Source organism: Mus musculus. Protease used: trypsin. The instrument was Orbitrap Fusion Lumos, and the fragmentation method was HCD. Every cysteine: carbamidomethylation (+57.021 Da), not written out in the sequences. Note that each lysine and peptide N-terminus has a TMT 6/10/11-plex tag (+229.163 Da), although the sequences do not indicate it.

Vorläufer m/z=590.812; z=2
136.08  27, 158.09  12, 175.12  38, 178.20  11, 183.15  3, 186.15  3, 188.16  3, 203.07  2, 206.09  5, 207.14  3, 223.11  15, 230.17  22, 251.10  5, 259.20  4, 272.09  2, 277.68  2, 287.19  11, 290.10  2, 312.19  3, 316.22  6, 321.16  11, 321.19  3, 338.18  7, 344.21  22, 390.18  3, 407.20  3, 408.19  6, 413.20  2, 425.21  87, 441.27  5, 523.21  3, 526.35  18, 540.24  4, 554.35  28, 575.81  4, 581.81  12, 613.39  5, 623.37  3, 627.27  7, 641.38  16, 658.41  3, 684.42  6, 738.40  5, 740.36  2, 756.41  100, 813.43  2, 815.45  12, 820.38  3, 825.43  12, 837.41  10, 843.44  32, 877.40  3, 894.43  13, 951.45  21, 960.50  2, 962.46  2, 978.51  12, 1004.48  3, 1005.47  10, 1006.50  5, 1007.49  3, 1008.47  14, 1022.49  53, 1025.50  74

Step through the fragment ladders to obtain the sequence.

Neutral precursor mass: 1179.609 Da, from m/z 590.812 at charge 2+.

In the y series, reading runs from the C-terminus and begins at water plus a proton (19.018):
y1 175.12: +156.10 = R
y2 338.18: +163.06 = Y
y3 425.21: +87.03 = S
y4 540.24: +115.03 = D
y5 627.27: +87.03 = S
y6 740.36: +113.09 = L/I
y7 837.41: +97.05 = P
y8 894.43: +57.02 = G
What is left from the last y ion to MH+: 286.19 = G with the terminal +229.16

The b series goes from the N-terminus, and its starting value is a proton (1.007):
b1 287.19: +286.18 = G with the terminal +229.16
b2 344.21: +57.02 = G
b3 441.27: +97.06 = P
b4 554.35: +113.08 = L/I
b5 641.38: +87.03 = S
b6 756.41: +115.03 = D
b7 843.44: +87.03 = S
b8 1006.50: +163.06 = Y
From the last b ion up to MH+ less water: 156.11 = R

The peptide in the match is GGPLSDSYR, at 1179.609 Da by calculation. Telling L from I takes more than these masses.

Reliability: 99%
Matched peaks:
ion	m/z
immonium Y	136.08
y1-NH3	158.09
y1	175.12
internal SD	203.07
internal SY-CO	223.11
intact tag	230.17
internal SY	251.10
a1	259.20
internal SDS-H2O	272.09
b1	287.19
internal SDS	290.10
a2	316.22
y2-NH3	321.16
y2	338.18
b2	344.21
y3-H2O	407.20
y3-NH3	408.19
internal PLSD	413.20
y3	425.21
b3	441.27
y4-NH3	523.21
a4	526.35
y4	540.24
b4	554.35
precursor-H2O++	581.81
a5	613.39
b5-H2O	623.37
y5	627.27
b5	641.38
b6-H2O	738.40
y6	740.36
b6	756.41
a7	815.45
y7-NH3	820.38
b7-H2O	825.43
y7	837.41
b7	843.44
y8-NH3	877.40
y8	894.43
a8	978.51
b8	1006.50